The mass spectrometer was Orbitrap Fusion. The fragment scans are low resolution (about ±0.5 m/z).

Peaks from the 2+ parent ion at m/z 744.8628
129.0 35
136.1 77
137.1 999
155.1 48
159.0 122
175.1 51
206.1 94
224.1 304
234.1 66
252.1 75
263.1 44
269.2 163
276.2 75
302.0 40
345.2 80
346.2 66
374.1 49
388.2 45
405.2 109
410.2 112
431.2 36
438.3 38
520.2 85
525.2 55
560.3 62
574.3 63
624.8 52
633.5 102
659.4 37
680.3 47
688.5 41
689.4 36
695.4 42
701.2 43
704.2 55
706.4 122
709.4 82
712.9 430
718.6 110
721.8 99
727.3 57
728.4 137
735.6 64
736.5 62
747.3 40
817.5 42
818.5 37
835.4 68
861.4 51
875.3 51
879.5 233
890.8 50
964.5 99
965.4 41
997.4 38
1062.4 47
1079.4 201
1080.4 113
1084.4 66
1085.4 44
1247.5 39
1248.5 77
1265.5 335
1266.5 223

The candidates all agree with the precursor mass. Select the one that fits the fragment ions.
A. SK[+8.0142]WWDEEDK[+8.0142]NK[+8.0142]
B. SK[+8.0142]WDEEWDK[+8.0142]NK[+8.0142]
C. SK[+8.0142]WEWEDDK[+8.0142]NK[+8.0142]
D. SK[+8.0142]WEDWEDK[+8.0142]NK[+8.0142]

The answer is B. Matching the b and y ions to the spectrum gives 11 for A, 15 for B, 11 for C and 12 for D.

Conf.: very high, 99%
Labelled peaks: [(155.1, "y1+ +K[+8.0142]"), (269.2, "y2+ +N"), (405.2, "y3+ +K[+8.0142]"), (520.2, "y4+ +D"), (706.4, "y5+ +W"), (835.4, "y6+ +E"), (964.5, "y7+ +E"), (1079.4, "y8+ +D"), (1265.5, "y9+ +W"), (633.5, "y9++"), (224.1, "b2+ +SK[+8.0142]"), (410.2, "b3+ +W"), (525.2, "b4+ +D"), (1084.4, "b8+"), (137.1, "y1-H2O+"), (252.1, "y2-NH3+"), (388.2, "y3-NH3+"), (688.5, "y5-H2O+"), (817.5, "y6-H2O+"), (1062.4, "y8-NH3+"), (1247.5, "y9-H2O+"), (1248.5, "y9-NH3+"), (206.1, "b2-H2O+"), (159.0, "Imm-W"), (965.4, "y7+ iso1"), (1080.4, "y8+ iso1"), (1085.4, "b8+ iso1"), (1266.5, "y9+ iso1")]